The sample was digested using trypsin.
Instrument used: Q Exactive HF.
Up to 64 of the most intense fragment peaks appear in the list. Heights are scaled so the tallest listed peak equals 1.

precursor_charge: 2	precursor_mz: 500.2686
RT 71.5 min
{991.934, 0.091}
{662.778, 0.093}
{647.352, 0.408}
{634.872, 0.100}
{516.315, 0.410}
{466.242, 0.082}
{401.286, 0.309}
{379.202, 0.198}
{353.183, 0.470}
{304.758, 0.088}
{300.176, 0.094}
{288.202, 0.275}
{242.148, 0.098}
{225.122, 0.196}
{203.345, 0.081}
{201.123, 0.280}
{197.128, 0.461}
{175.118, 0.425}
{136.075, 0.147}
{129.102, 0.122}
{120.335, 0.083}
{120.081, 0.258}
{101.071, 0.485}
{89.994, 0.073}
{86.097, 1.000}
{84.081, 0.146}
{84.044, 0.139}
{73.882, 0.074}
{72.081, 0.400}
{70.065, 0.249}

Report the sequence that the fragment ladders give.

Neutral precursor mass: 998.523 Da, from m/z 500.2686 at charge 2+.

y series, read from the C-terminus, beginning at water plus a proton (19.018):
y1 175.118: +156.100 = R
y2 288.202: +113.084 = L/I
y3 401.286: +113.084 = L/I
y4 516.315: +115.029 = D
y5 647.352: +131.037 = M
Last y -> MH+ (whole peptide): 352.18 = residues not identified by this step

Reading the b ions from the N-terminus, with a proton (1.007) as the start:
b? 225.122: +224.115 = residues not identified by this step
b? 353.183: +128.061 = Q

Combined: <224.115>QMDLLR. These steps give only the mass of each gap. I and L are not distinguished.

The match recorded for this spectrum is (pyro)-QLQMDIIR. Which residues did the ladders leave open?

(pyro)-QL accounts for the 224.115 gap (calc. 224.116).
Whole peptide: calculated 998.522 Da, measured 998.523.

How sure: very strong, 99%
Fragment annotation:
| m/z | ion |
|---|---|
| 175.118 | y1 |
| 288.202 | y2 |
| 401.286 | y3 |
| 516.315 | y4 |
| 647.352 | y5 |
| 225.122 | b2 |
| 353.183 | b3 |
| 379.202 | y6-18(2+) |
| 84.044 | a1 |
| 197.128 | a2 |
| 242.148 | internal-LQ |
| 86.097 | imm L/I |
| 101.071 | imm Q |